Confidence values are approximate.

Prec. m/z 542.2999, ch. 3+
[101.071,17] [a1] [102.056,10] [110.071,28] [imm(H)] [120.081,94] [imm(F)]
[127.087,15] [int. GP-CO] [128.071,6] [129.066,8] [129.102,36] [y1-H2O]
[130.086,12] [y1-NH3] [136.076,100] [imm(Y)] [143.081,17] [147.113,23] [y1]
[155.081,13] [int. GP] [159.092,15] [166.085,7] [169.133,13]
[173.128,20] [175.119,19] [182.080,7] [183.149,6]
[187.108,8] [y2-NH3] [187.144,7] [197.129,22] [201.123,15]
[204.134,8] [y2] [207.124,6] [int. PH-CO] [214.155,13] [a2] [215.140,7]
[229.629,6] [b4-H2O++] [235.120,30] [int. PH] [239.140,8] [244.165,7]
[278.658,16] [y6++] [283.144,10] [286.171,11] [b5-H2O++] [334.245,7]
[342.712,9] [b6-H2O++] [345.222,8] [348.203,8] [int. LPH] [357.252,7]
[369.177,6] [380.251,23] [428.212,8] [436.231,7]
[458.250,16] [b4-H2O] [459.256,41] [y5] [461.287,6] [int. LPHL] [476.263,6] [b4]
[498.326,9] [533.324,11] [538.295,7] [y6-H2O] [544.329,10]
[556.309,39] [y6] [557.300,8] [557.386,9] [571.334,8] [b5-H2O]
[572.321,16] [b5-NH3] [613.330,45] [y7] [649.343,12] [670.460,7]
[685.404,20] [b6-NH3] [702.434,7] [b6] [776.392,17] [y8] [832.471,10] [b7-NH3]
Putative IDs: {"QLPHLLFYGPPGTGK": "99%"}
PTMs: none
Molecular formula: C78H117N19O19
Error: +0.3 ppm
Share of listed intensity explained: 68%
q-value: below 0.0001
Species: Drosophila melanogaster
Precursor neutral mass: 1623.878 Da
Residues the ladder does not order: Q1-H4, P11-T13

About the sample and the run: Sample source (organism): Drosophila melanogaster. Digest: trypsin. Acquisition details: instrument Q Exactive, fragmentation HCD.